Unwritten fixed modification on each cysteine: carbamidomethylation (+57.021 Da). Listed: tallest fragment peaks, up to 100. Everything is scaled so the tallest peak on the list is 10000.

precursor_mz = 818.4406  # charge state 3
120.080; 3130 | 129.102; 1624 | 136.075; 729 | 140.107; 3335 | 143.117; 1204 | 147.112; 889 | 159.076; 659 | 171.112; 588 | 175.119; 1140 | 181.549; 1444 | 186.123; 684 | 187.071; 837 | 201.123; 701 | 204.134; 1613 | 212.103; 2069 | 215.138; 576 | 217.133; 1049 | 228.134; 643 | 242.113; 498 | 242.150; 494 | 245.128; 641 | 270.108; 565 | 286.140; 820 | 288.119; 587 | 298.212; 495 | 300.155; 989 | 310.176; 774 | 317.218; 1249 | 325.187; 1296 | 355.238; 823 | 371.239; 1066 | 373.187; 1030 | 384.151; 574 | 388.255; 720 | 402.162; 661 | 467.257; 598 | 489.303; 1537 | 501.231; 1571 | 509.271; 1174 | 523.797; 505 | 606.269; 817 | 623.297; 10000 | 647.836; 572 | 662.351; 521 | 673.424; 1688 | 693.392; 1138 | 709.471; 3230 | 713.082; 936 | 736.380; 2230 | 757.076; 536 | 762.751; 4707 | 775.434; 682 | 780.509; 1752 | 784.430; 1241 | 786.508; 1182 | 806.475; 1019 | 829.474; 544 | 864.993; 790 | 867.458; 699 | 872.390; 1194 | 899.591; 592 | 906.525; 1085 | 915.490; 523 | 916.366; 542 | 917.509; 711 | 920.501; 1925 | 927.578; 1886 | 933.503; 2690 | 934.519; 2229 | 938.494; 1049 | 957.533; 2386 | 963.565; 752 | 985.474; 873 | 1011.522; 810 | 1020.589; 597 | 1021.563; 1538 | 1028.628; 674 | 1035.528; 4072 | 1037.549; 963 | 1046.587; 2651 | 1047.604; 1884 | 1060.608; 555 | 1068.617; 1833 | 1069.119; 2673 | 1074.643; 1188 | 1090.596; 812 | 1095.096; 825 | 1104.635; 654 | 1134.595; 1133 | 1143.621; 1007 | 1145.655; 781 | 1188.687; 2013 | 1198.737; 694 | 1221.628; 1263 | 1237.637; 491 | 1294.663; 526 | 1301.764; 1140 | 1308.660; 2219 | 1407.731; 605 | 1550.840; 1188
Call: AVTDKFLSAIVSSVDK[Propionyl]IPYGMR
Certainty: 90%
Chemical formula: C111H181N27O33S
Theoretical neutral mass: 2452.3036 Da
Precursor error: -1.5 ppm
Share of listed intensity explained: 32%
Source protein: Ras GTPase-activating-like protein IQGAP1 (IQGAP1, P46940)
Position in protein: 1140-1161
Taxon: Homo sapiens
Peak labels:
immonium F 120.080
immonium Y 136.075
a2 143.117
b2 171.112
y1 175.119
b9++ 467.257
b10++ 523.797
y5-NH3 606.269
y5 623.297
b6 662.351
y6 736.380
b7 775.434
b9-H2O 915.490
y7 920.501
b9 933.503
y8 1035.528
b19-NH3++ 1037.549
b10 1046.587
y9 1134.595
b11 1145.655
y10 1221.628
y11 1308.660
y12 1407.731

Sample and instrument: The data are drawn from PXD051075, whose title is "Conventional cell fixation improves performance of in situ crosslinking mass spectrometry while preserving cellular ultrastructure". The study covers Escherichia coli and Homo sapiens. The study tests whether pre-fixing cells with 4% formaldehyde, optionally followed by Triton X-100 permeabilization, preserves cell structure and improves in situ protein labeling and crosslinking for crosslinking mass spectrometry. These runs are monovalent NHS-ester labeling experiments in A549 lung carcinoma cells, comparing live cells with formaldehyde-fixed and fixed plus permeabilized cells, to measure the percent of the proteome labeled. Experimental condition: strain: A549; material: cells; treatment: no fixation; dose: 1 mM labeling reagent; time: 30 min labeling; medium: Ham's F-12K with 10% FBS. Protease: trypsin. Recorded with HCD fragmentation (instrument: Orbitrap Eclipse).